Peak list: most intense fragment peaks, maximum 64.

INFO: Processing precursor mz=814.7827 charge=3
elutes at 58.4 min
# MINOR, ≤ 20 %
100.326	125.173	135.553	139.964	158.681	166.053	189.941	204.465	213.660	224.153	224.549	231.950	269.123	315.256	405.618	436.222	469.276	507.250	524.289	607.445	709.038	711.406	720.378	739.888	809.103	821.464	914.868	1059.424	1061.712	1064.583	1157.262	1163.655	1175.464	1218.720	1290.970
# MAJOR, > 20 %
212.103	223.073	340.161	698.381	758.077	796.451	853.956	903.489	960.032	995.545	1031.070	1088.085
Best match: LGPNAALVDLDSLVSRPGPTPPGAK - near certain
Error: -0.6 ppm | Protein match: Epsin-1 (EPN1, Q9Y6I3) | Residues: 475-499 | Neutral mass: 2441.326 Da
Peak assignments:
212.103 → internal PN
269.123 → internal GPN
340.161 → internal GPNA
436.222 → b5-NH3
469.276 → y5
507.250 → b6-NH3
524.289 → b6
739.888 → y15^2+
758.077 → y23^3+
796.451 → y16^2+
809.103 → precursor-NH3^3+
821.464 → y9
853.956 → y17^2+
903.489 → y18^2+
960.032 → y19^2+
995.545 → y20^2+
1031.070 → y21^2+
1064.583 → y11
1088.085 → y22^2+
1163.655 → y12

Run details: Organism(s): Homo sapiens. Ions fragmented via HCD.